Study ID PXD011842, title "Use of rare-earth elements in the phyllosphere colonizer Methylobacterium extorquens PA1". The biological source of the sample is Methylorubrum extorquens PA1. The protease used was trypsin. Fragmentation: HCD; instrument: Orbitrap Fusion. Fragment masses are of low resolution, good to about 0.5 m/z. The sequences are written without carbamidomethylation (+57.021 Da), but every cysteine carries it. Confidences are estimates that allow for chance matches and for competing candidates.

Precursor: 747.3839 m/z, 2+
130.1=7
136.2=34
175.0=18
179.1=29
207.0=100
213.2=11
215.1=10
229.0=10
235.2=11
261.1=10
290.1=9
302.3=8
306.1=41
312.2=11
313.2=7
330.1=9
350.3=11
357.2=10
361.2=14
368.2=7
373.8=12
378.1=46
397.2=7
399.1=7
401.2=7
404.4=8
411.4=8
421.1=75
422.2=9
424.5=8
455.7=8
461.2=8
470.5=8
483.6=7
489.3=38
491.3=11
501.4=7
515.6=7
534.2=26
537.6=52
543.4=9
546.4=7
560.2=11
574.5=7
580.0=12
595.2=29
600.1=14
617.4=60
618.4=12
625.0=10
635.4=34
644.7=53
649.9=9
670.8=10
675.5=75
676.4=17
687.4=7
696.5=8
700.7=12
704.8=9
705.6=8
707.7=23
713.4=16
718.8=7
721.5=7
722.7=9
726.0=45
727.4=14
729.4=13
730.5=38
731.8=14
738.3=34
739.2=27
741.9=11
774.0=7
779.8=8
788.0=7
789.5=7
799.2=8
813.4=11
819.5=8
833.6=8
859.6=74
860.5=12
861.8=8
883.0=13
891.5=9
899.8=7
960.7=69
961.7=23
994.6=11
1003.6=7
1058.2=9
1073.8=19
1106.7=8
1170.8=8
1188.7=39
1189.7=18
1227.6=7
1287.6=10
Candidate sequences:
  [+43.0058]-YVDLTIAGEKADR	very likely
Chemical formula: C64H104N18O23
Error: +0.7 ppm
Backbone bonds with an ion: 11 of 12
Observed mass: 1492.753 Da
Residues the ladder does not order: G8-E9
Assignments:
136.2: immonium Y
175.0: y(1)
179.1: a(1)
207.0: b(1)
290.1: y(2)
306.1: b(2)
361.2: y(3)
373.8: y(7)++
421.1: b(3)
422.2: b(3) isotope
489.3: y(4)
534.2: b(4)
537.6: y(10)++
595.2: y(11)++
617.4: b(5)-H2O
635.4: b(5)
644.7: y(12)++
675.5: y(6)
676.4: y(6) isotope
729.4: y(7)-NH3
730.5: b(6)-H2O
738.3: parent-H2O++
819.5: b(7)
859.6: y(8)
860.5: y(8) isotope
960.7: y(9)
961.7: y(9) isotope
1073.8: y(10)
1170.8: y(11)-H2O
1188.7: y(11)
1189.7: y(11) isotope
1287.6: y(12)